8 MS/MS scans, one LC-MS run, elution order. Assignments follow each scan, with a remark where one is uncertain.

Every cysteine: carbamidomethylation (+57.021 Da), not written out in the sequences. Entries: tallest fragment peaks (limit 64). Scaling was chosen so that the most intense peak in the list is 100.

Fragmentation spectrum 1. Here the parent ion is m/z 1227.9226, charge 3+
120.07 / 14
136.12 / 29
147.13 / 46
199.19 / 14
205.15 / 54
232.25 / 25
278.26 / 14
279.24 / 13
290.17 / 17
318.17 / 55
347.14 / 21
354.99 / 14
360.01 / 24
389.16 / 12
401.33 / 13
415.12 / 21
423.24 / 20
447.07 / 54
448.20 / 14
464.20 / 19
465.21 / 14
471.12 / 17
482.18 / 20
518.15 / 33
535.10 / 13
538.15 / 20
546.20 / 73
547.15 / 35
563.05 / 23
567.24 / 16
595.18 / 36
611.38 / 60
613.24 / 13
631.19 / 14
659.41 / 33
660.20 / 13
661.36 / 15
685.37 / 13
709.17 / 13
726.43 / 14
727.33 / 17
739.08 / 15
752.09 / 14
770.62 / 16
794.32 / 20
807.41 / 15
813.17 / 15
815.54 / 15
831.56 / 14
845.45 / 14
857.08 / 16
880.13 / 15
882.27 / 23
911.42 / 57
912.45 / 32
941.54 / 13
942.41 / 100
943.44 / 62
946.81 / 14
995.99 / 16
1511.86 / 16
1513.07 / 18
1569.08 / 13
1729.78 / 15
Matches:
  M(ox)GLEVIPVTSTTNKITAEDCTMEVTPGAEIQDGR as its M+2 isotope (prob. 85%)
Modifications: oxidation on M1
Calculated monoisotopic mass: 3678.7427 Da
Explained intensity: 39%
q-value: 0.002
Neutral mass: 3680.746 Da (M+2 peak)
Labelled peaks: 232.25 [y2]; 347.14 [y3]; 845.45 [y8]; 423.24 [y8 2+]; 942.41 [y9]; 880.13 [y24 3+]; 205.15 [b2]; 318.17 [b3]; 447.07 [b4]; 546.20 [b5]; 659.41 [b6]; 120.07 [a1]; 290.17 [a3]; 448.20 [b4 M+1]; 547.15 [b5 M+1]; 943.44 [y9 M+1]

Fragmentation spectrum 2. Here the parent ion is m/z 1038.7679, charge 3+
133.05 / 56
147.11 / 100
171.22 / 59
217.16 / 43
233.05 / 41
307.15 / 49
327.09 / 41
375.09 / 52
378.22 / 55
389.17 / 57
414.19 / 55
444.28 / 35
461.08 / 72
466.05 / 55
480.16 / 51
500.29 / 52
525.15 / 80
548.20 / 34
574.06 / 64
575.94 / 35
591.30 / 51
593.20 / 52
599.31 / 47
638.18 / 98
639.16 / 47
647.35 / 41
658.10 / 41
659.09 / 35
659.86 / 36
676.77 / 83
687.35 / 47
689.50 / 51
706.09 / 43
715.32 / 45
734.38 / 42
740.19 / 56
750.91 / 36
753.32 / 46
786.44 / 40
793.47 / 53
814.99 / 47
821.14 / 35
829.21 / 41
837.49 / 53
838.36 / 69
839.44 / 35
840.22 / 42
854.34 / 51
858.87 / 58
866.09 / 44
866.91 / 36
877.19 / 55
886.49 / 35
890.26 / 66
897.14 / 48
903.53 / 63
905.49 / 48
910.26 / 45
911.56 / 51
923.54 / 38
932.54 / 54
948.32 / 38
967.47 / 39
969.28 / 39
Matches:
  MTCSLFNGGPDSCGCVTSGGTESILM(ox)ACK as its M+1 isotope (prob. 95%)
Modifications: oxidation on M26
Calculated monoisotopic mass: 3112.2738 Da
Explained intensity: 26%
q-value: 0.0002
Protein: Sphingosine-1-phosphate lyase 1 (Sgpl1, Q8R0X7)
Residues: 191-219
Neutral mass: 3113.282 Da (M+1 peak)
Labelled peaks: 147.11 [y1]; 307.15 [y2]; 378.22 [y3]; 525.15 [y4]; 638.18 [y5]; 838.36 [y7]; 233.05 [b2]; 480.16 [b4]; 593.20 [b5]; 740.19 [b6]; 854.34 [b7]; 967.47 [y8 or y18 2+]; 639.16 [y5 M+1]; 839.44 [y7 M+1]

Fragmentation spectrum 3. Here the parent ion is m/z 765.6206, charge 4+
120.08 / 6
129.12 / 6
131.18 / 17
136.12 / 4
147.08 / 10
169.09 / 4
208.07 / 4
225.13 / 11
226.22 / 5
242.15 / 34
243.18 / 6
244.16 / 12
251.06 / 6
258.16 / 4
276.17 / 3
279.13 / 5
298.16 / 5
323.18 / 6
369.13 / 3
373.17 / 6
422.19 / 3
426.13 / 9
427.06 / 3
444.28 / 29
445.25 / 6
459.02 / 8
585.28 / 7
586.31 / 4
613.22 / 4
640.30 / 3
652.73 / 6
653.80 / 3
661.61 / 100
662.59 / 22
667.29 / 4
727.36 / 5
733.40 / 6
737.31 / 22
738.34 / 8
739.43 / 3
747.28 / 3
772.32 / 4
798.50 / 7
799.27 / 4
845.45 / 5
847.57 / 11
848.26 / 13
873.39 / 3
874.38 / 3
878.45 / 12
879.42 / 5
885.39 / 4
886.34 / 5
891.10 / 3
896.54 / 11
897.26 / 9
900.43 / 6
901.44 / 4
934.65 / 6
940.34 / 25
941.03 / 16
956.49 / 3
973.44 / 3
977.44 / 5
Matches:
  LQMFFAN(deam)NHDQEFDPPKVYPPVPAEK (prob. 40%)
  LQMFFANN(deam)HDQEFDPPKVYPPVPAEK (prob. 40%)
  LQMFFANNHDQ(deam)EFDPPKVYPPVPAEK (prob. 10%)
Protein: DNA (cytosine-5)-methyltransferase 3A (Dnmt3a, O88508)
Residues: 601-626
Neutral mass: 3058.453 Da
Labelled peaks (best match): 147.08 [y1]; 276.17 [y2]; 444.28 [y4]; 640.30 [y6]; 737.31 [y7]; 900.43 [y8]; 661.61 [y12 2+]; 847.57 [y22 3+]; 896.54 [y23 3+]; 940.34 [y24 3+]; 242.15 [b2]; 373.17 [b3]; 667.29 [b5]; 129.12 [y1-H2O]; 258.16 [y2-H2O]; 426.13 [y4-H2O]; 225.13 [b2-NH3]; 120.08 [immonium F]; 136.12 [immonium Y]; 427.06 [y4-H2O M+1]; 445.25 [y4 M+1]; 901.44 [y8 M+1]

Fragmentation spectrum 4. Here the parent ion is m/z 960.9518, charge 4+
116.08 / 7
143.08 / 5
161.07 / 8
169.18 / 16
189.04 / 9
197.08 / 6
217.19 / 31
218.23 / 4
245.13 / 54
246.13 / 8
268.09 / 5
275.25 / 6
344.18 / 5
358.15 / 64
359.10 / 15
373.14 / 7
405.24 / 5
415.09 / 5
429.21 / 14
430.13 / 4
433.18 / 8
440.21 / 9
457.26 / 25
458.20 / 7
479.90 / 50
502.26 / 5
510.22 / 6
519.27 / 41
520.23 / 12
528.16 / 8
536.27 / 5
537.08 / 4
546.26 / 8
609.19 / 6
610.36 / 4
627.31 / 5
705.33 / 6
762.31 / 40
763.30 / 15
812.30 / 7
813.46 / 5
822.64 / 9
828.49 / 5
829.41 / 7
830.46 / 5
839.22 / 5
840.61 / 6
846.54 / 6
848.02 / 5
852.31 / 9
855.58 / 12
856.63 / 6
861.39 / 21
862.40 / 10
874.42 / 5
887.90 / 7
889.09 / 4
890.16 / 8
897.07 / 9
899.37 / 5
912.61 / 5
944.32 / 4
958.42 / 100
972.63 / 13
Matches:
  STPFIVPSS(ph)PTEQGGRKDEPMDM(ox)SVIPVGGEPFQK (prob. 30%)
  STPFIVPSS(ph)PTEQGGRKDEPM(ox)DMSVIPVGGEPFQK (prob. 30%)
  STPFIVPS(ph)SPTEQGGRKDEPM(ox)DMSVIPVGGEPFQK (prob. 10%)
Neutral mass: 3839.778 Da
Labelled peaks (best match): 275.25 [y2]; 519.27 [y4]; 705.33 [y6]; 762.31 [y7]; 861.39 [y8]; 958.42 [y9]; 479.90 [y9 2+]; 536.27 [y10 2+]; 874.42 [y16 2+]; 189.04 [b2]; 433.18 [b4]; 217.19 [b4 2+]; 546.26 [b5]; 829.41 [b8]; 502.26 [y4-NH3]; 268.09 [b3-H2O]; 528.16 [b5-H2O]; 627.31 [b6-H2O]; 161.07 [a2]; 520.23 [y4 M+1]; 763.30 [y7 M+1]; 862.40 [y8 M+1]

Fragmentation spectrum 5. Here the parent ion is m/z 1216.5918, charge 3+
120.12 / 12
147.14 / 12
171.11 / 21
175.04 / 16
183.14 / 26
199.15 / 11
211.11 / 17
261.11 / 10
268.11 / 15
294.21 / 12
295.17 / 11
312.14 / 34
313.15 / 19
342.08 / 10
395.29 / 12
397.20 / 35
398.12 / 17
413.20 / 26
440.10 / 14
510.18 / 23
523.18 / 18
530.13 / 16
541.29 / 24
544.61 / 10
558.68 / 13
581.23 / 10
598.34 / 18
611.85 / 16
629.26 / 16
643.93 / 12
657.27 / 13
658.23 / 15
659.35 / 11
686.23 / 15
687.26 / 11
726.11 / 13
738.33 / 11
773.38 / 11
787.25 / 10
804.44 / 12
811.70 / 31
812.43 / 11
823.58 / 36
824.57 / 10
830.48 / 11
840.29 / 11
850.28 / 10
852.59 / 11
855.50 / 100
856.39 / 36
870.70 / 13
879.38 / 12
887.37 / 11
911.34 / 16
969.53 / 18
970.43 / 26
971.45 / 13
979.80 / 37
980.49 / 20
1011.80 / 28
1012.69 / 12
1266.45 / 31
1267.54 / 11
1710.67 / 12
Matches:
  TPITQGTGVNFPIGEIPSQPYYHDM(ox)NSGVNLQR as its M+1 isotope (prob. 90%)
Modifications: oxidation on M25
Calculated monoisotopic mass: 3645.7522 Da
Explained intensity: 42%
Protein: Nuclear factor 1 B-type (Nfib, P97863)
Residues: 229-261
Neutral mass: 3646.754 Da (M+1 peak)
Labelled peaks: 175.04 [y1]; 629.26 [y5]; 686.23 [y6]; 773.38 [y7]; 887.37 [y8]; 643.93 [y11 2+]; 811.70 [y21 3+]; 1266.45 [y22 2+]; 199.15 [b2]; 312.14 [b3]; 413.20 [b4]; 541.29 [b5]; 598.34 [b6]; 294.21 [b3-H2O]; 395.29 [b4-H2O]; 523.18 [b5-H2O]; 581.23 [b6-NH3]; 738.33 [b8-H2O]; 804.44 [b16-H2O 2+]; 171.11 [a2]; 855.50 [b9 or y14 2+]; 969.53 [b10 or b19 2+]; 120.12 [immonium F]

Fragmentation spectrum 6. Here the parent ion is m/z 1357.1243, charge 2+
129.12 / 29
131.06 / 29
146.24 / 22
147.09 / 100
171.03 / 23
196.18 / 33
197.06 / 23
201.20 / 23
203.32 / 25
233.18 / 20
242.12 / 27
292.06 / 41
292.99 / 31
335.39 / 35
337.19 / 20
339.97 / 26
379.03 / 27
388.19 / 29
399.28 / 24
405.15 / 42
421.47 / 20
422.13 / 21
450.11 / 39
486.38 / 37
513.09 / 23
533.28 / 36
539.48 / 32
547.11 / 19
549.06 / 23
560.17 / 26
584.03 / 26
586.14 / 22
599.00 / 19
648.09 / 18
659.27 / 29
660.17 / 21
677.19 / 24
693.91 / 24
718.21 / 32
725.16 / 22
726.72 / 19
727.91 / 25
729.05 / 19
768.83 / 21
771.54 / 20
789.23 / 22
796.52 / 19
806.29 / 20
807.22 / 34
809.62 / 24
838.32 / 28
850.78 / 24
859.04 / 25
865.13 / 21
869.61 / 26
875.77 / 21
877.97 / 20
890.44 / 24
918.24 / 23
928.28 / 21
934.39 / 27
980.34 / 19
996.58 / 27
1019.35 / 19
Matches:
  QLYQCLETISGNEELQEQVDGMK as its M+1 isotope (prob. 80%)
  QLYQCLETISGN(deam)EELQEQVDGMK (prob. 5%)
Protein: NACHT, LRR and PYD domains-containing protein 4C (Nlrp4c, Q3TKR3)
Residues: 528-550
Neutral mass: 2712.234 Da (M+1 peak)
Labelled peaks (best match): 147.09 [y1]; 450.11 [y4]; 677.19 [y6]; 934.39 [y8]; 242.12 [b2]; 405.15 [b3]; 533.28 [b4]; 129.12 [y1-H2O]; 659.27 [y6-H2O]; 388.19 [b3-NH3]; 1019.35 [b8-NH3]; 806.29 [y7 or b6]

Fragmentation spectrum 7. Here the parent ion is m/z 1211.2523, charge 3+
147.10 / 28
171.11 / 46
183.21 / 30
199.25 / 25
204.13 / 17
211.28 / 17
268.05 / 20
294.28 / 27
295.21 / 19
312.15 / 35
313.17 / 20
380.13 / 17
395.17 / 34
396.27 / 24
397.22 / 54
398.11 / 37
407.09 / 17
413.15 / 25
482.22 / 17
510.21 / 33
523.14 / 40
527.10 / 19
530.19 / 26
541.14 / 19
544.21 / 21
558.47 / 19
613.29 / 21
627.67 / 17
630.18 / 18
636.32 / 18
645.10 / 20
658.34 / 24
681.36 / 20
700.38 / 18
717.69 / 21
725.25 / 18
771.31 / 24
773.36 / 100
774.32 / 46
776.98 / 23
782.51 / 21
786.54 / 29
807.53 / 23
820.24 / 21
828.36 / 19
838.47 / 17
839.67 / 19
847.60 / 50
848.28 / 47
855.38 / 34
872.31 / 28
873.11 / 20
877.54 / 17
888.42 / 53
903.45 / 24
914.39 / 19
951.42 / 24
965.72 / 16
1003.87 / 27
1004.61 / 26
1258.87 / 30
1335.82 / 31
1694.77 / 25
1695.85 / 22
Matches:
  TPITQGTGVNFPIGEIPSQPYYHDMN(deam)SGVNLQR (prob. 70%)
  TPITQGTGVNFPIGEIPSQPYYHDMNSGVN(deam)LQR (prob. 10%)
Neutral mass: 3630.735 Da
Labelled peaks (best match): 530.19 [y4]; 773.36 [y7]; 888.42 [y8]; 510.21 [y9 2+]; 636.32 [y11 2+]; 717.69 [y12 2+]; 1694.77 [y14]; 848.28 [y14 2+]; 1003.87 [y17 2+]; 1258.87 [y22 2+]; 839.67 [y22 3+]; 312.15 [b3]; 413.15 [b4]; 541.14 [b5]; 855.38 [b9]; 395.17 [b4-H2O]; 523.14 [b5-H2O]; 681.36 [b7-H2O]; 951.42 [b10-H2O]; 171.11 [a2]; 774.32 [y7 M+1]; 1695.85 [y14 M+1]

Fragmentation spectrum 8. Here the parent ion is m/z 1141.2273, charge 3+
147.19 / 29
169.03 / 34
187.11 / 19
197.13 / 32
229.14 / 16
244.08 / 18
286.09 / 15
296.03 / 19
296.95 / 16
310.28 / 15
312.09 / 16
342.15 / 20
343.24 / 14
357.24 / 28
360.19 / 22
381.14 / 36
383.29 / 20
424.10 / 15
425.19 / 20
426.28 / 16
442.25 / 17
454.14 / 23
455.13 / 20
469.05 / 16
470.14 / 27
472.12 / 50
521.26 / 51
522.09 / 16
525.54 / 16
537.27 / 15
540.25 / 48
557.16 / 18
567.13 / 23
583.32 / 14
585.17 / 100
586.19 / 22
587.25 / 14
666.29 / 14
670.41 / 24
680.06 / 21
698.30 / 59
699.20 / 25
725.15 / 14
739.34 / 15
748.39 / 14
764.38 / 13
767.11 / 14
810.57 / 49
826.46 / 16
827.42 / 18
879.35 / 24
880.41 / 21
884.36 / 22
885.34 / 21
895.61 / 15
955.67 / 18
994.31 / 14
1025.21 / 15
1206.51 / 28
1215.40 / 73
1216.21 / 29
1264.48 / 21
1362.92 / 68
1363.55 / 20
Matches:
  DAGLDLLPVVPPAN(deam)GVEGVRVDQDDDQDSSSLK (prob. 85%)
Modifications: deamidation on N14
Calculated monoisotopic mass: 3420.6533 Da
Explained intensity: 47%
Protein: RING finger protein 214 (Rnf214, Q8BFU3)
Residues: 166-198
Neutral mass: 3420.660 Da
Labelled peaks: 147.19 [y1]; 521.26 [y5]; 764.38 [y7]; 879.35 [y8]; 994.31 [y9]; 1025.21 [y19 2+]; 1215.40 [y23 2+]; 810.57 [y23 3+]; 1264.48 [y24 2+]; 1362.92 [y26 2+]; 187.11 [b2]; 244.08 [b3]; 357.24 [b4]; 472.12 [b5]; 585.17 [b6]; 698.30 [b7]; 169.03 [b2-H2O]; 454.14 [b5-H2O]; 522.09 [y5 M+1]; 586.19 [b6 M+1]; 699.20 [b7 M+1]

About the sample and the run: Sample species: Mus musculus. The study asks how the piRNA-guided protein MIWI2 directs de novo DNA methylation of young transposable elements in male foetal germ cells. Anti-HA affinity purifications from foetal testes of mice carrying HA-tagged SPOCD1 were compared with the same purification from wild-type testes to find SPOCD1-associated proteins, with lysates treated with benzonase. Cleaved with trypsin. For these measurements the instrument was Orbitrap Fusion Lumos and fragmentation was done by HCD. The fragment scans are low resolution (about ±0.5 m/z).